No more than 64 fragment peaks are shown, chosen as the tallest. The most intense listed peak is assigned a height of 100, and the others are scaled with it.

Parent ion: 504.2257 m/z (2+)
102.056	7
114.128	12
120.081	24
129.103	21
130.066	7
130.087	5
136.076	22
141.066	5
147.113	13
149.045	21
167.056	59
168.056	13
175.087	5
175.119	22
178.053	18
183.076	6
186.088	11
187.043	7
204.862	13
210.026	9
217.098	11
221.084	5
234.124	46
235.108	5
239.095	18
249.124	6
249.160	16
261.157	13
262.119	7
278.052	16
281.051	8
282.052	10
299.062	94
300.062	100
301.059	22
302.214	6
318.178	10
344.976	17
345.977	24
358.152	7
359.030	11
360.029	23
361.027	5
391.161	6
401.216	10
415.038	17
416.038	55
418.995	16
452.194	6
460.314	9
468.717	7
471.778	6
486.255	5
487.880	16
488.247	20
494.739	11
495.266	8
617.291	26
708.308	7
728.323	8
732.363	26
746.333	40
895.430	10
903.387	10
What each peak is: 175.119: y1; 401.216: y3; 488.247: y4; 617.291: y5; 746.333: y6; 262.119: b2; 391.161: b3; 728.323: y6-H2O; 234.124: a2; 102.056: imm. E; 120.081: imm. F
Top hit: NFEESPER
Match probability: 99%
PTMs: none
Molecular formula: C42H62N12O17
Theoretical neutral mass: 1006.4356 Da
Explained intensity: 20%
Bonds covered: 5 of 7
Protein match: Protein lin-54 homolog (LIN54, Q6MZP7)
Order taken from the database: N1-F2, P6-E7

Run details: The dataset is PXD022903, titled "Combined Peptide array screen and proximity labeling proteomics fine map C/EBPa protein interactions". The sample was prepared from Homo sapiens. Sample conditions: strain: NB4; material: cells; extract: neutravidin pulldown of biotinylated proteins; method: BioID, label-free DDA, Q Exactive HF-X. For digestion, trypsin was used. Peptides were fragmented with HCD.